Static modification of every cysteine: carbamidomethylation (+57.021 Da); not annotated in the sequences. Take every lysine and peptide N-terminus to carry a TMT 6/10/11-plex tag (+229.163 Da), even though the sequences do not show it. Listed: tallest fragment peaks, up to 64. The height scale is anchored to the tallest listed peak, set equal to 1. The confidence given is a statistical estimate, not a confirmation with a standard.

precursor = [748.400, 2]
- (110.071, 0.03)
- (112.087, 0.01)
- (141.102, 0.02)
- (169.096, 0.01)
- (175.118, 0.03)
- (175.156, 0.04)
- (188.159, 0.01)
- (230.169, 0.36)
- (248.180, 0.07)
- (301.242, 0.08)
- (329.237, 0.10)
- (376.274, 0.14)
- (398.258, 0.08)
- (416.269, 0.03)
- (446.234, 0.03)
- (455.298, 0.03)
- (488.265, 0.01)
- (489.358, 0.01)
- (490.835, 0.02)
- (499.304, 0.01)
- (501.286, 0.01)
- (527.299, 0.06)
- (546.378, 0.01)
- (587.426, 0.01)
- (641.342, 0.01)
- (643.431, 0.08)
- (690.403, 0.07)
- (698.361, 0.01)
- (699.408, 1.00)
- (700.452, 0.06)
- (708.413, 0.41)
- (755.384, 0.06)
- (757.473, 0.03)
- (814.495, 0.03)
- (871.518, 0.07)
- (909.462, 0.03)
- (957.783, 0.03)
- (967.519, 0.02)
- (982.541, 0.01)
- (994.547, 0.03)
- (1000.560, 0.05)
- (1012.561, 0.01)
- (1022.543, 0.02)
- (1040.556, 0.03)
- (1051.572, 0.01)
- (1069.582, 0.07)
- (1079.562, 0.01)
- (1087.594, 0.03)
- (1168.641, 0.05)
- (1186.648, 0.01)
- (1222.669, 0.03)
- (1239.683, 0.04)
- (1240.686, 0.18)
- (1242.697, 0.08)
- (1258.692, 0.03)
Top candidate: VS[Phospho]EGGGGPGLK
P(correct): 99%
Bond coverage: 10 of 10 | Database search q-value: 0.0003 | Source protein: Uncharacterized protein (CHLRE_02g078450v5, A0A2K3E0E1) | Protein's organism: Chlamydomonas reinhardtii | Residues the ladder does not order: none
Peak annotations:
  376.274 y1
  489.358 y2
  546.378 y3
  643.431 y4
  700.452 y5
  757.473 y6
  814.495 y7
  871.518 y8
  1000.560 y9
  329.237 b1
  982.541 y9-H2O
  1069.582 y10-H3PO4
  398.258 b2-H3PO4
  527.299 b3-H3PO4
  641.342 b5-H3PO4
  698.361 b6-H3PO4
  755.384 b7-H3PO4
  909.462 b9-H3PO4
  1022.543 b10-H3PO4
  301.242 a1
  699.408 prec-H3PO4²⁺
  230.169 whole tag

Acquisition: Species sampled: Chlamydomonas reinhardtii. Sample conditions: method: TMT 6-plex, Q Exactive Plus. Digestion: trypsin. Frag. method: HCD.